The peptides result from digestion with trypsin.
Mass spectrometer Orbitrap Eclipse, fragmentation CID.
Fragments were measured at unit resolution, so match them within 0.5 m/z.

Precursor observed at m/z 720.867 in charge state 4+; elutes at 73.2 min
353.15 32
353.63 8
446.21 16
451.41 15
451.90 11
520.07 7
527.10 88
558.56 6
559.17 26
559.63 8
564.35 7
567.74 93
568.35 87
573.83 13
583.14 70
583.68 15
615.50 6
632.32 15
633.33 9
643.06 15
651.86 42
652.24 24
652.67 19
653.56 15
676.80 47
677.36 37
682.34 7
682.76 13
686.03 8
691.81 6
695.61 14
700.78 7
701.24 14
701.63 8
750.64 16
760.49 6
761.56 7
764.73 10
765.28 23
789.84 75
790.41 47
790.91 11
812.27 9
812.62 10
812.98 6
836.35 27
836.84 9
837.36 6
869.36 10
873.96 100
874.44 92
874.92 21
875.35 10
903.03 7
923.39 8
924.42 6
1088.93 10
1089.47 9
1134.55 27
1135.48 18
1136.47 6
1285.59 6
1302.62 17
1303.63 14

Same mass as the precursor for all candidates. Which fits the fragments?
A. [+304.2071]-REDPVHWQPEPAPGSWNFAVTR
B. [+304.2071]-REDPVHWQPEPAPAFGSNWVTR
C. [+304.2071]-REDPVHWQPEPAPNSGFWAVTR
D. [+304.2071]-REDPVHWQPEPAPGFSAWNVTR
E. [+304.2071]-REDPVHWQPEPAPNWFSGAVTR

C - [+304.2071]-REDPVHWQPEPAPNSGFWAVTR. Looking at matched b and y ions, we get 22 for A, 20 for B, 27 for C, 20 for D and 24 for E.

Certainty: very high
Peak labels:
* 353.15 = b3++
* 446.21 = y4
* 451.41 = b5++
* 567.74 = y10++
* 583.14 = b12+++
* 632.32 = y5
* 651.86 = y12++
* 676.80 = b8++
* 677.36 = a3
* 682.34 = b15+++
* 701.63 = b16+++
* 750.64 = b17+++
* 765.28 = y14++
* 789.84 = b10++
* 812.62 = b18+++
* 836.35 = y7
* 869.36 = b20+++
* 873.96 = b12++
* 923.39 = y8
* 924.42 = y8 M+1
* 1088.93 = y19++
* 1134.55 = y10
* 1135.48 = y10 M+1
* 1285.59 = y12-NH3
* 1302.62 = y12
* 1303.63 = y12 M+1